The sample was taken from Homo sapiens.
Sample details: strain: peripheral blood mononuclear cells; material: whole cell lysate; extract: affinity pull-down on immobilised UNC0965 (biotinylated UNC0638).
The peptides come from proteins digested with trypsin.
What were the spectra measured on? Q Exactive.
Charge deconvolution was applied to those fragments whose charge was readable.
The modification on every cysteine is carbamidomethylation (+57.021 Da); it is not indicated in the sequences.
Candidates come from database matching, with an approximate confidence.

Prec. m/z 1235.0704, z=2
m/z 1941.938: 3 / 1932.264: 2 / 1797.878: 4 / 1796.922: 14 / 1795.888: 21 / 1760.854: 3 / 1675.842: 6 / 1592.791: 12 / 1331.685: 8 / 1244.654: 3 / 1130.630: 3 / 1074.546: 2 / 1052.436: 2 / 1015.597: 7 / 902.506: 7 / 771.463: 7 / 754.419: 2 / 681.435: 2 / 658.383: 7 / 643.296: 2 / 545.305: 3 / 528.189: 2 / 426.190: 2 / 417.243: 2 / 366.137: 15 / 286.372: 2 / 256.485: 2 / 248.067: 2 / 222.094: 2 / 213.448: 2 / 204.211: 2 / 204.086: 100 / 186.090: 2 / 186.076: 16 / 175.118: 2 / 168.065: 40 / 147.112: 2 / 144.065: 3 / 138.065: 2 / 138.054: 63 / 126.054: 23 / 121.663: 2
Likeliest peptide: N(+876.32)FSNDIMLLQLER
Chance of being right: 90%
Elemental formula: C103H169N21O46S
Calculated monoisotopic mass: 2468.1251 Da
Precursor mass error: +0.5 ppm
Explained intensity: 80%
Bonds covered: 10 of 12
Labelled peaks:
- HexNAc fragment, 138.054
- HexNAc fragment, 144.065
- HexNAc-2H2O, 168.065
- y1, 175.118
- HexNAc-H2O, 186.076
- HexNAc, 204.086
- HexHexNAc, 366.137
- y3, 417.243
- Hex2HexNAc, 528.189
- y4, 545.305
- y5, 658.383
- y6, 771.463
- y7, 902.506
- y8, 1015.597
- y9, 1130.630
- y10, 1244.654
- y11, 1331.685
- Y0, 1592.791
- Y1, 1795.888
- Y1+Fuc, 1941.938